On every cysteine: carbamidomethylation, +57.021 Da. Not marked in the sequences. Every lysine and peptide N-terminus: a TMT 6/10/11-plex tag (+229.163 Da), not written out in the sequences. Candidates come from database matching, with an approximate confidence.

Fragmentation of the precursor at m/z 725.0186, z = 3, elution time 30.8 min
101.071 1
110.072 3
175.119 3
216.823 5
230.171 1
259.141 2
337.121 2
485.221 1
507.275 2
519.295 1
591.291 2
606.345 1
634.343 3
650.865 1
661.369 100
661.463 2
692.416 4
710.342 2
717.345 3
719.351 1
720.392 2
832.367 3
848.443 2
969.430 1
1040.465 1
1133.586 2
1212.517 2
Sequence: YNVNQLGDAHDWNQNR - high, 99%
Modifications: only the fixed ones
Elemental formula: C90[13C]4H138N29[15N]O30
Precursor mass error: +1.8 ppm
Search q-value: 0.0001
Protein's organism: Rattus norvegicus
Residues whose order the peaks leave open: Y1-N2, G7-D8, W12-N15
Annotated peaks: 175.12: y1, 717.35: y5, 832.37: y6, 969.43: y7, 485.22: y7^2, 1040.47: y8, 1212.52: y10, 507.28: b2, 606.35: b3, 720.39: b4, 848.44: b5, 1133.59: b8, 719.35: p-17^3, 101.07: imm. Q, 110.07: imm. H, 230.17: tag ion

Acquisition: Organism: Rattus norvegicus. Conditions of this sample: material: adenohypophysis; multiplexed conditions: negative control and GnRH (gonadorelin) treated. Enzyme: trypsin. Instrument = Q Exactive HF; fragmentation = HCD.